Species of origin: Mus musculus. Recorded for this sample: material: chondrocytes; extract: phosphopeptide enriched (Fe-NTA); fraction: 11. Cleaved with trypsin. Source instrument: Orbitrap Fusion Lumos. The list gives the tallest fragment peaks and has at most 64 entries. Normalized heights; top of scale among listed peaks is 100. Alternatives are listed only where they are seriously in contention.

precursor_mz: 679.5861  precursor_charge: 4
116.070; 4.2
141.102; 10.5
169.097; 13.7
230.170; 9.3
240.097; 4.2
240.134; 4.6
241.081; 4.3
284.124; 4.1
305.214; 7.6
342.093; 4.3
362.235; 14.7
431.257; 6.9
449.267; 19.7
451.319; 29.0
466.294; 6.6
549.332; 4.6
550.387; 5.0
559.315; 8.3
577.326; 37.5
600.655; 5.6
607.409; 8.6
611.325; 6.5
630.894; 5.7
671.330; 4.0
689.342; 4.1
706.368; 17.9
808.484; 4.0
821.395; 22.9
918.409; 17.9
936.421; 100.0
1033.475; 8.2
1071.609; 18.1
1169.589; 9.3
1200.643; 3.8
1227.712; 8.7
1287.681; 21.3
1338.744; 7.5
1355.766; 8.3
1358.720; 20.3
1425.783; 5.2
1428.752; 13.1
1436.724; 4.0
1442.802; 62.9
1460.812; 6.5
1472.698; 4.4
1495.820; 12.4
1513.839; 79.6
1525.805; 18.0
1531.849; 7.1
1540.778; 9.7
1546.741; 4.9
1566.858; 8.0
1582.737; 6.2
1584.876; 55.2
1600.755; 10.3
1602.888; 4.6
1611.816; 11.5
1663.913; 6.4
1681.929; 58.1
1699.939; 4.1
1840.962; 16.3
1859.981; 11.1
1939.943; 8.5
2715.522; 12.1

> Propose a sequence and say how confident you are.
1) (+304.21)-GSQEDDPAASQRPPS(+79.97)NSGVK(+304.21), 0.90
2) (+304.21)-GSQEDDPAASQRPPSNS(+79.97)GVK(+304.21), 0.10

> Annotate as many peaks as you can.
y1	451.319
y2	550.387
y3	607.409
y5	808.484
y8	1169.589
y11	1540.778
y12	1611.816
b1	362.235
b2	449.267
b3	577.326
b4	706.368
b5	821.395
b6	936.421
b7	1033.475
b12	1546.741
y8-H3PO4	1071.609
y9-H3PO4	1227.712
y10-H3PO4	1355.766
y10-NH3	1436.724
y11-H3PO4	1442.802
y12-H3PO4	1513.839
y13-H3PO4	1584.876
y14-H3PO4	1681.929
b2-H2O	431.257
b3-H2O	559.315
b4-NH3	689.342
b6-H2O	918.409
a3	549.332
int. PA-CO	141.102
int. PA	169.097
int. PAA	240.134
int. DPA	284.124
int. PAASQR	611.325
tag ion	305.214

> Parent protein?
Transcription factor 20 (Tcf20, Q9EPQ8), residues 655 to 674.

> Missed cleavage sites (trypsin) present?
Count: 0.